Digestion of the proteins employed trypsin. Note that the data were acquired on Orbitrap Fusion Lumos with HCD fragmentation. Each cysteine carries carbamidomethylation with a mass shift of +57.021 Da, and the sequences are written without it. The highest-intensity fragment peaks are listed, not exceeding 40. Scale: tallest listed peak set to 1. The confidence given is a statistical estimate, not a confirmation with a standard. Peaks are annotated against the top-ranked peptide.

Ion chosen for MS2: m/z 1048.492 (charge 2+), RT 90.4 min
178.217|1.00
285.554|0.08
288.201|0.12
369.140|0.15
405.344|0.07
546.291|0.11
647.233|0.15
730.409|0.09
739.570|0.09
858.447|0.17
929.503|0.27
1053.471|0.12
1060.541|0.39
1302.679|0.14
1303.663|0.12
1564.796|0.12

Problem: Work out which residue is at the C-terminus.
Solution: R (arginine).

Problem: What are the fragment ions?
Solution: y2 at 288.201; b3 at 369.140; y4 at 546.291; b5 at 647.233; y6 at 730.409; y8 at 929.503; y9 at 1060.541; y10 at 1302.679; y12 at 1564.796

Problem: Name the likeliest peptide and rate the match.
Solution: (-17.03)-QQEYDFK(+114.04)MAQALEELR, probability 99%